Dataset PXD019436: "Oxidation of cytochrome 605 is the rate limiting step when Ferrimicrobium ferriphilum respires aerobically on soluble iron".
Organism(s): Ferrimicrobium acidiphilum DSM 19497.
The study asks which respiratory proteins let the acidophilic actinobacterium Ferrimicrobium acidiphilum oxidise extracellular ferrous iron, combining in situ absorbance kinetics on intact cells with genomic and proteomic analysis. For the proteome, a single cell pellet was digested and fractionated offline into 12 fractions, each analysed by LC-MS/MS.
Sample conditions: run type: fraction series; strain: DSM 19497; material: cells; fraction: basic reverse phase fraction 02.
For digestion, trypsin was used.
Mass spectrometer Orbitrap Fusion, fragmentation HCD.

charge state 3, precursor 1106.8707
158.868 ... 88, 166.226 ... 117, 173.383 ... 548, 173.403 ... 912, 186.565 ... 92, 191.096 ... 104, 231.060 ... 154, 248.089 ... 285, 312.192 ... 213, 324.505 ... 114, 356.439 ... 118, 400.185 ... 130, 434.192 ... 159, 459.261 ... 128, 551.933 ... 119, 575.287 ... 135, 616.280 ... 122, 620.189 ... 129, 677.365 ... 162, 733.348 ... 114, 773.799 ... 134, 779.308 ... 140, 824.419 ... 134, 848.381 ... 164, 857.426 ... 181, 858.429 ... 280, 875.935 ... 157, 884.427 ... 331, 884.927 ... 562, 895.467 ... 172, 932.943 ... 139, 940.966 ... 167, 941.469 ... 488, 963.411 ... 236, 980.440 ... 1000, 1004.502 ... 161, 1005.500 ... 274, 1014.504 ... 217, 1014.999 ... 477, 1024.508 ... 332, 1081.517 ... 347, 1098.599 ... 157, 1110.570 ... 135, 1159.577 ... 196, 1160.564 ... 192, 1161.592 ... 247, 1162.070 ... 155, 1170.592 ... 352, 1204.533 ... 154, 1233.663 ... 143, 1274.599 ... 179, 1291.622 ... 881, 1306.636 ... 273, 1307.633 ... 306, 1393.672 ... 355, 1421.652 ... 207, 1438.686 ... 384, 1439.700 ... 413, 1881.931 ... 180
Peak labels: [(248.089, "y2 +DN"), (434.192, "y4 +SV"), (980.440, "y9"), (1291.622, "y12 +PLT"), (1438.686, "y13 +F"), (677.365, "b7"), (824.419, "b8 +F"), (895.467, "b9 +A"), (1024.508, "b10 +E"), (1081.517, "b11 +G"), (1306.636, "b14 +PGA"), (1393.672, "b15 +S"), (884.427, "b18^2+ +PNY"), (940.966, "b19^2+ +I"), (1014.504, "b20^2+ +F"), (231.060, "y2-NH3"), (779.308, "y7-NH3"), (963.411, "y9-NH3"), (1274.599, "y12-NH3"), (1421.652, "y13-NH3"), (1160.564, "b12-H2O"), (1005.500, "b20-H2O^2+"), (1110.570, "b22-H2O^2+"), (1161.592, "b23-NH3^2+"), (312.192, "internal-PLT"), (400.185, "internal-PSTN"), (459.261, "internal-FPLT"), (884.927, "b18^2+ 13C"), (1014.999, "b20^2+ 13C"), (1307.633, "b14 13C"), (1439.700, "y13 13C")]
Peptide: VKGGTAYFAEGPGASPNYIFPLTPSTNFSVDN
How sure: good
Modified residues: none; Molecular formula: C152H220N36O48; Calculated monoisotopic mass: 3317.5881 Da; Share of listed intensity explained: 61%; Bonds covered: 13 of 31; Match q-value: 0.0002; From protein: Periplasmic oligopeptide-binding protein (oppA, A0A0D8FXN5); Taxon: Ferrimicrobium acidiphilum; Cleavage: one end was not made by the enzyme